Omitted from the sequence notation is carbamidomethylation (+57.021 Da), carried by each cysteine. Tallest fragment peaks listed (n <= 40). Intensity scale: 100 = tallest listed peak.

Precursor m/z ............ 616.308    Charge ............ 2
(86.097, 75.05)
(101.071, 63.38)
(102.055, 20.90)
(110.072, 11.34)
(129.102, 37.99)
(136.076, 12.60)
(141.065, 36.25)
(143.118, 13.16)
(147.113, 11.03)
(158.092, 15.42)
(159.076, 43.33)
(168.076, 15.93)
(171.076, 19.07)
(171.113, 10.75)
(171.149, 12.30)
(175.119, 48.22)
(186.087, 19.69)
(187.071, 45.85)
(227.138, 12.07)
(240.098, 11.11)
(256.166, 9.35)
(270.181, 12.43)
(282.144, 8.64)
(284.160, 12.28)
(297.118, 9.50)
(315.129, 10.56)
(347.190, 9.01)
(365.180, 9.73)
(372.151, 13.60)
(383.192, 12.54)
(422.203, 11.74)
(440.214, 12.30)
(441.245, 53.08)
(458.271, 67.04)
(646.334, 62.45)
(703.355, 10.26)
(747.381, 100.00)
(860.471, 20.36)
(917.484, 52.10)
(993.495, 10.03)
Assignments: {"y1": 175.119, "y4": 458.271, "y6": 646.334, "y7": 747.381, "y8": 860.471, "y9": 917.484, "b2": 187.071, "b3": 315.129, "b4": 372.151, "y1-NH3": 158.092, "y4-NH3": 441.245, "b3-H2O": 297.118, "a2": 159.076, "GL-CO internal": 143.118, "P(+15.99)G internal": 171.076, "GL internal": 171.113, "QG internal": 186.087, "P(+15.99)GI internal": 284.160, "immonium L/I": 86.097, "immonium Q": 101.071, "immonium E": 102.055}
Assignment: GEQGLTGMP(+15.99)GIR (moderate) or GEQGLTGM(+15.99)PGIR (very low)
Localization is not certain.
Protein match: Collagen alpha-1(XVII) chain (COL17A1, Q9UMD9) | Species: Homo sapiens | Precursor neutral mass: 1230.601 Da

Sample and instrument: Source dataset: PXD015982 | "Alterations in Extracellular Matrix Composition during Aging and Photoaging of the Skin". The biological material was derived from Homo sapiens. Conditions of this sample: material: skin, forearm (sun-exposed). Proteins were digested with trypsin. Analysis was carried out on LTQ Orbitrap Velos.